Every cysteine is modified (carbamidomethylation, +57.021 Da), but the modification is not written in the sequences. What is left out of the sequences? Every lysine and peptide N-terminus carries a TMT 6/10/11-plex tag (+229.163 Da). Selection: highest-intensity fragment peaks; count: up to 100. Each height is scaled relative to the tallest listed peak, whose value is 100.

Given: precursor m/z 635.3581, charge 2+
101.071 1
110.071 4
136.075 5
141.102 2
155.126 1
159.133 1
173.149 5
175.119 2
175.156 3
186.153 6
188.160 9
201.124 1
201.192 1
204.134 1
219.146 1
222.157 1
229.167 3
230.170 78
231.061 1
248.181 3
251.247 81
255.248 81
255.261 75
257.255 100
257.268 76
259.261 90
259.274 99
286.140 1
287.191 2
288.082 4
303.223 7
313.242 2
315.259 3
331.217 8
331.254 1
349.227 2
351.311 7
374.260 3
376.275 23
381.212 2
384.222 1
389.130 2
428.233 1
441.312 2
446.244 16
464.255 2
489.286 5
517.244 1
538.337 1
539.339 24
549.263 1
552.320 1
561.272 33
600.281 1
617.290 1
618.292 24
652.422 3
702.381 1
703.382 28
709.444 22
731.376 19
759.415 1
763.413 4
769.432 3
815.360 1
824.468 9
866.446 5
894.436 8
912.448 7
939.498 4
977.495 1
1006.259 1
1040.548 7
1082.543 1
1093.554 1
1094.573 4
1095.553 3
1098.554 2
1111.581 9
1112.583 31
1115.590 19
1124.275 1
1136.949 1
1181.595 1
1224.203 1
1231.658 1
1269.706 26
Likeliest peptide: TDDGIYK
Reliability: 0.99
Competing matches: none in contention
PTMs: only the fixed ones | Mass error: -0.1 ppm | Matched intensity: 30% | Taxon: Mytilus galloprovincialis | Precursor neutral mass: 1268.702 Da | Stretches of unproven order: none
Explained peaks:
136.075: Y immonium
230.170: tag ion
303.223: a1
331.217: b1
376.275: y1
428.233: b2-H2O
446.244: b2
539.339: y2
561.272: b3
600.281: b4-H2O
618.292: b4
652.422: y3
703.382: a5
709.444: y4
731.376: b5
824.468: y5
866.446: a6
894.436: b6
939.498: y6
1269.706: precursor

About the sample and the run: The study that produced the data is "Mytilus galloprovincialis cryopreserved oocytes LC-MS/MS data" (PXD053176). organism=Mytilus galloprovincialis. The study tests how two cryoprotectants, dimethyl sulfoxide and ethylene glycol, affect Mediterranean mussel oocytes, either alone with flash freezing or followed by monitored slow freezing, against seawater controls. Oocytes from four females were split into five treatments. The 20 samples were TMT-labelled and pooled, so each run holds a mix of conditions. The sample was digested using trypsin. Acquisition was done on LTQ Orbitrap Elite.